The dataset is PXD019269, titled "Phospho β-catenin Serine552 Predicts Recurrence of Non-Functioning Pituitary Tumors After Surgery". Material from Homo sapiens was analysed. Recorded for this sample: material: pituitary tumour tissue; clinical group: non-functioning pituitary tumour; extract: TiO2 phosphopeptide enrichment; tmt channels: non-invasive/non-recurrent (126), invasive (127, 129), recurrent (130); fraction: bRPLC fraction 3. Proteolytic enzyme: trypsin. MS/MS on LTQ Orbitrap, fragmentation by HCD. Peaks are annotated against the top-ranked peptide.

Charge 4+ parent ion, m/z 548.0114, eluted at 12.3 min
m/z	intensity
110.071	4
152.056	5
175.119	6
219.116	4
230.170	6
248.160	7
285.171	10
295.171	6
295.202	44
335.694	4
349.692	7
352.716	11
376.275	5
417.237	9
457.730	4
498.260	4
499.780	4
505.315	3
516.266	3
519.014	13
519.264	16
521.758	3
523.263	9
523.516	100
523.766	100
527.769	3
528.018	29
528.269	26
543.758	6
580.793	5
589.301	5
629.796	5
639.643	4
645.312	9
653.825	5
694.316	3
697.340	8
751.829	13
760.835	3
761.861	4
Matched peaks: {"175.119": "y1 +R", "295.202": "y3^2 +GK[TMT6plex]", "352.716": "y4^2 +D", "417.237": "y5^2 +E", "589.301": "y8^2 +QSE", "653.825": "y9^2 +E", "697.340": "y10^2 +S", "761.861": "y11^2 +E", "516.266": "y7-H2O^2", "580.793": "y8-NH3^2", "645.312": "y9-NH3^2", "285.171": "b4-H3PO4^2", "349.692": "b5-H3PO4^2", "457.730": "b7-H3PO4^2", "521.758": "b8-H3PO4^2", "629.796": "b10-H3PO4^2", "694.316": "b11-H3PO4^2", "751.829": "b12-H3PO4^2", "523.516": "p-H3PO4^4", "543.758": "p-NH3^4", "230.170": "cleaved tag", "523.766": "p-H3PO4^4+i"}
Possible peptides:
  [TMT6plex]-GRGS[Phospho]ESEQSEEDGK[TMT6plex]R (prob. 0.99)
Protein match: AP-3 complex subunit beta-2 (AP3B2, Q13367); Location: 730-744; Order not fixed by the main ion series: G1-S4, Q8-E10, G13-K14